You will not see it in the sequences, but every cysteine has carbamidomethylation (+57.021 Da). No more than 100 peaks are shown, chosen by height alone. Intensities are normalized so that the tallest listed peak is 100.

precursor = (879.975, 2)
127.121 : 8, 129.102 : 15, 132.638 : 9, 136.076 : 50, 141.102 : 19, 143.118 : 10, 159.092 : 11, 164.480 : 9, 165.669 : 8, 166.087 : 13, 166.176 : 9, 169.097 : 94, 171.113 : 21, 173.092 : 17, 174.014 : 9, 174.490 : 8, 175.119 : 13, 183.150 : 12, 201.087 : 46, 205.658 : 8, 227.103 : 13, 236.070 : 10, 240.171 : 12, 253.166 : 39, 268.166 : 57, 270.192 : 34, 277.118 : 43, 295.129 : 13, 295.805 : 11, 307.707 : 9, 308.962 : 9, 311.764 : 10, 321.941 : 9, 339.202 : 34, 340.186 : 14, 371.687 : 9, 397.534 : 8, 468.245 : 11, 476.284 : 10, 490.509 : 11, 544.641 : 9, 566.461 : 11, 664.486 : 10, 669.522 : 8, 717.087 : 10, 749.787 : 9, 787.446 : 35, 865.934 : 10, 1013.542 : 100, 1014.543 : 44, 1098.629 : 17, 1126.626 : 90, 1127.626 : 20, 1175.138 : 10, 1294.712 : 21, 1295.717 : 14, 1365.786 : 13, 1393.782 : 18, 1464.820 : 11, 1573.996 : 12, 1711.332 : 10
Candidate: IRPGYLSPELPAVAEF (prob. 99%)
Modifications: none | Calculated mass: 1757.9352 Da | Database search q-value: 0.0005 | Observed mass: 1757.935 Da | Peptide ends: one end was not made by the enzyme | Residues the ladder does not order: I1-R2, P3-S7, P8-E9, P11-A12
Explained peaks:
- 136.076: imm(Y)
- 141.102: int PA-28
- 143.118: int AV-28
- 166.087: y1
- 169.097: int PA
- 171.113: int AV
- 173.092: int AE-28
- 201.087: int AE
- 227.103: int PE
- 253.166: b2-17
- 268.166: int PAV
- 270.192: b2
- 277.118: y2-18
- 295.129: y2
- 339.202: int PAVA
- 340.186: int PEL
- 468.245: int PAVAE
- 787.446: b7
- 1013.542: b9
- 1014.543: b9 isotope
- 1098.629: a10
- 1126.626: b10
- 1127.626: b10 isotope
- 1294.712: b12
- 1295.717: b12 isotope
- 1365.786: a13
- 1393.782: b13
- 1464.820: b14

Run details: The peptides come from proteins digested with trypsin. Mass spectrometer used: Q Exactive.